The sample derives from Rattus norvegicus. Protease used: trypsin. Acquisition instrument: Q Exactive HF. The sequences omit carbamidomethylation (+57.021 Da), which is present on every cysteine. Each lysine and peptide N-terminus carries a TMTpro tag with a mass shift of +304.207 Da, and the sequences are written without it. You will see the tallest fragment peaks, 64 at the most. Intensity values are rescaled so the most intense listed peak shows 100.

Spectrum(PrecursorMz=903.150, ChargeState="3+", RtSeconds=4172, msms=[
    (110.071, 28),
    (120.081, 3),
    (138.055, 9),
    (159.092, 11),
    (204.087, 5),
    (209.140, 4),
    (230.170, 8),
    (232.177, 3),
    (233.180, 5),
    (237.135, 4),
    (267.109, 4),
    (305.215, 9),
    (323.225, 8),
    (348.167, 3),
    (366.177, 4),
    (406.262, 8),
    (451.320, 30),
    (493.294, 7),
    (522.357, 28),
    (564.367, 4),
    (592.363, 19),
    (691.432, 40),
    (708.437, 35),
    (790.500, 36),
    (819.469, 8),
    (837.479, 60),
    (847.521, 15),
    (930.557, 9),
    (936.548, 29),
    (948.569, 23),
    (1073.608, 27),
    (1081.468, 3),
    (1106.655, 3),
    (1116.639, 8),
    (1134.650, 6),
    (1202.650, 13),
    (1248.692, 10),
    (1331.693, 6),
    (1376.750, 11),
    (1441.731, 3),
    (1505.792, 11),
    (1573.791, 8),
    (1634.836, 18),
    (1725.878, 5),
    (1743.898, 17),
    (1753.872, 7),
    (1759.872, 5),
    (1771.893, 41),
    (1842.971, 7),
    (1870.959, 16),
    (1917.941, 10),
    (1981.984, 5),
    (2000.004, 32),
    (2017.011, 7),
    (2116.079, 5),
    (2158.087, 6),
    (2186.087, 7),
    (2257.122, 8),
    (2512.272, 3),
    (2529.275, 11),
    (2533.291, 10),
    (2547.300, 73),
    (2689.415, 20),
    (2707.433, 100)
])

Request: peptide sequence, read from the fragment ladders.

Charge 3+ and m/z 903.150 put the neutral mass of the precursor at 2706.428 Da.

y ions: C-terminus first, starting mass water plus a proton (19.018):
y1 451.320: +432.302 = K(+304.21)
y2 522.357: +71.037 = A
y3 708.437: +186.080 = W
y4 837.479: +129.042 = E
y5 936.548: +99.069 = V
y6 1073.608: +137.060 = H
y7 1202.650: +129.042 = E
y8 1331.693: +129.043 = E
y10 1573.791: +242.098 = maybe N + Q; order not shown
y11 1759.872: +186.081 = W
y13 1917.941: +158.069 = maybe A + S, or G + T; order not shown
y14 2017.011: +99.070 = V
y15 2116.079: +99.068 = V
Last y ion to MH+: 591.36 = maybe M + R, after taking off the terminal +304.21; order not shown

b series read N-terminus first; origin at a proton (1.007):
b1 406.262: +405.255 = T with the terminal +304.21
b2 493.294: +87.032 = S
b3 592.363: +99.069 = V
b4 691.432: +99.069 = V
b5 790.500: +99.068 = V
b6 847.521: +57.021 = G
b7 948.569: +101.048 = T
b8 1134.650: +186.081 = W
b9 1248.692: +114.042 = N
b10 1376.750: +128.058 = Q
b11 1505.792: +129.042 = E
b12 1634.836: +129.044 = E
b13 1771.893: +137.057 = H
b14 1870.959: +99.066 = V
b15 2000.004: +129.045 = E
b16 2186.087: +186.083 = W
b17 2257.122: +71.035 = A
The gap from the last b ion to the whole peptide (MH+, less water) is 432.30, which corresponds to K(+304.21)

The peptide TSVVVGTWNQEEHVEWAK is the match, with a theoretical mass of 2706.426 Da.

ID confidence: 0.99
Marked peaks: 451.320 (y1) | 522.357 (y2) | 708.437 (y3) | 837.479 (y4) | 936.548 (y5) | 1073.608 (y6) | 1202.650 (y7) | 1331.693 (y8) | 1573.791 (y10) | 1759.872 (y11) | 1917.941 (y13) | 2017.011 (y14) | 2116.079 (y15) | 406.262 (b1) | 493.294 (b2) | 592.363 (b3) | 691.432 (b4) | 790.500 (b5) | 847.521 (b6) | 948.569 (b7) | 1134.650 (b8) | 1248.692 (b9) | 1376.750 (b10) | 1505.792 (b11) | 1634.836 (b12) | 1771.893 (b13) | 1870.959 (b14) | 2000.004 (b15) | 2186.087 (b16) | 2257.122 (b17) | 819.469 (y4-18) | 1441.731 (y9-18) | 930.557 (b7-18) | 1116.639 (b8-18) | 1753.872 (b13-18) | 1981.984 (b15-18) | 564.367 (a3) | 1106.655 (a8) | 1743.898 (a13) | 1842.971 (a14) | 2158.087 (a16) | 2707.433 (p) | 209.140 (HV-28 internal) | 237.135 (HV internal) | 267.109 (EH internal) | 348.167 (EHV-18 internal) | 366.177 (EHV internal) | 110.071 (H immonium) | 159.092 (W immonium) | 305.215 (intact tag)